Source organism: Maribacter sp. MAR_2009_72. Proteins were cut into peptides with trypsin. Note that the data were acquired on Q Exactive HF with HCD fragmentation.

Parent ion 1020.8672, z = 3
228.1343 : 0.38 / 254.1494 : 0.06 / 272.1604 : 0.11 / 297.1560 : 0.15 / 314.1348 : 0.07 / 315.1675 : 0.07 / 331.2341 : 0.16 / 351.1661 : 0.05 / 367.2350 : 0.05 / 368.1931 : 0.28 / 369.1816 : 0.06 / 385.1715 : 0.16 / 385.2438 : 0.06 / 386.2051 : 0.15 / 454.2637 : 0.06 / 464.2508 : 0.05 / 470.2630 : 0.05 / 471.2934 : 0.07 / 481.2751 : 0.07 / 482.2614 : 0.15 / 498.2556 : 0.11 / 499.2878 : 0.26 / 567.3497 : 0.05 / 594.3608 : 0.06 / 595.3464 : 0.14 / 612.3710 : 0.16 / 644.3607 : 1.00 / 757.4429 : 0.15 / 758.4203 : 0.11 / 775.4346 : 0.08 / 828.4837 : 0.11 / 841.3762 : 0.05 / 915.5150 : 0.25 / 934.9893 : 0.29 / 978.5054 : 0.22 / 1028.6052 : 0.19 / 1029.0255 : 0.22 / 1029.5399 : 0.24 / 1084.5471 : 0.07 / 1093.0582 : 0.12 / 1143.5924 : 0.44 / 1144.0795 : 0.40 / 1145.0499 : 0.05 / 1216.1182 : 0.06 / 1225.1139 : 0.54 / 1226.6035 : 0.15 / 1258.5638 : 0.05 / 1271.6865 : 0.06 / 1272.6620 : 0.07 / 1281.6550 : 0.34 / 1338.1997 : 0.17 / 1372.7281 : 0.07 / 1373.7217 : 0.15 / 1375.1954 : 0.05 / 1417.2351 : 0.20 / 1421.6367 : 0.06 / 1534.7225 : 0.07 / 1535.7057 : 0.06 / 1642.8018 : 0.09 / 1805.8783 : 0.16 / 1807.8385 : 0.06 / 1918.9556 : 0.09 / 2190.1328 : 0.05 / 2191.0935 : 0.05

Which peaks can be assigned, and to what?
| m/z | ion |
|---|---|
| 331.2341 | y3 |
| 644.3607 | y6 |
| 757.4429 | y7 |
| 828.4837 | y8 |
| 915.5150 | y9 |
| 1028.6052 | y10 |
| 1271.6865 | y13 |
| 1372.7281 | y14 |
| 934.9893 | y19^2+ |
| 978.5054 | y20^2+ |
| 1029.0255 | y21^2+ |
| 1093.0582 | y22^2+ |
| 1143.5924 | y23^2+ |
| 1225.1139 | y24^2+ |
| 1281.6550 | y25^2+ |
| 1338.1997 | y26^2+ |
| 1373.7217 | y27^2+ |
| 1417.2351 | y28^2+ |
| 228.1343 | b2 |
| 315.1675 | b3 |
| 386.2051 | b4 |
| 499.2878 | b5 |
| 612.3710 | b6 |
| 775.4346 | b7 |
| 1084.5471 | y22-17^2+ |
| 1216.1182 | y24-18^2+ |
| 297.1560 | b3-18 |
| 368.1931 | b4-18 |
| 481.2751 | b5-18 |
| 482.2614 | b5-17 |
| 594.3608 | b6-18 |
| 595.3464 | b6-17 |
| 471.2934 | a5 |
| 254.1494 | int. LSA-18 |
| 272.1604 | int. LSA |
| 314.1348 | int. PTD |
| 385.1715 | int. PTDA |
| 385.2438 | int. LSAL |
| 498.2556 | int. PTDAI |

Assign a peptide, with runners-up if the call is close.
1. NLSALLYTQTSPGRGETGADISAIPTDAIK, probability 0.99

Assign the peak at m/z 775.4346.
At m/z 775.4346: b7, corresponding to the first 7 residues (NLSALLY), charge 1+.

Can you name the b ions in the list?
b2, b3, b4, b5, b6 and b7.

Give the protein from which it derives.
Iron complex outermembrane recepter protein (SAMN05192545_1577, A0ABY0UEB9, Maribacter dokdonensis), residues 289 to 318 (shared; other genes: 1).

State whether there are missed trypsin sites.
The enzyme failed to cut after R14, giving a count of 1.